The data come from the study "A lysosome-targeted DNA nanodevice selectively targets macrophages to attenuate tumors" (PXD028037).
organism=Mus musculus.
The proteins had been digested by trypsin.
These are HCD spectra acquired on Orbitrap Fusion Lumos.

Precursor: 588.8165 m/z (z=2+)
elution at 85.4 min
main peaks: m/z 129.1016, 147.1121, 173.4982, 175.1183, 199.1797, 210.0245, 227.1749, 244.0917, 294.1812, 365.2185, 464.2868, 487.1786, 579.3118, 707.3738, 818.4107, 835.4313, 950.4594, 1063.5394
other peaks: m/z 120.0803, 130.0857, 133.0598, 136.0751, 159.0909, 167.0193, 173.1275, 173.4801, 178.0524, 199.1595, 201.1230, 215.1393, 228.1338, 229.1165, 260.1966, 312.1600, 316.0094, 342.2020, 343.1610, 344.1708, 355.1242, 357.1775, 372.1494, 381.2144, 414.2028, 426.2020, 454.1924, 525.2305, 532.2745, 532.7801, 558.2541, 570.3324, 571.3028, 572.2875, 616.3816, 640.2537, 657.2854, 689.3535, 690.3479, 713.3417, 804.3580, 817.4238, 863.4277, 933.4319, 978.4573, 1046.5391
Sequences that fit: {"LLDQQDVAFK": "99%"}
Modified residues: none
Calculated monoisotopic mass: 1175.6186 Da
Error: -0.2 ppm
Explained intensity: 74%
Bonds covered: 9 of 9
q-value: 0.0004
Protein: Cis-aconitate decarboxylase (Acod1, P54987)
Position in protein: 263-272
Protein's organism: Mus musculus
Observed mass: 1175.618 Da
Peptide ends: one end was not made by the enzyme
Residues whose order the peaks leave open: none
Fragment assignments:
120.0803 → immonium F
129.1016 → y1-H2O
130.0857 → y1-NH3
147.1121 → y1
199.1797 → a2
201.1230 → internal LD-CO
227.1749 → b2
229.1165 → internal LD
244.0917 → internal DQ
294.1812 → y2
342.2020 → b3
343.1610 → internal QDV
357.1775 → internal LDQ
365.2185 → y3
372.1494 → internal DQQ
464.2868 → y4
487.1786 → internal DQQD
532.2745 → y9++
532.7801 → y9++ M+1
579.3118 → y5
689.3535 → y6-H2O
690.3479 → y6-NH3
707.3738 → y6
713.3417 → b6
817.4238 → y7-H2O
818.4107 → y7-NH3
835.4313 → y7
933.4319 → y8-NH3
950.4594 → y8
1063.5394 → y9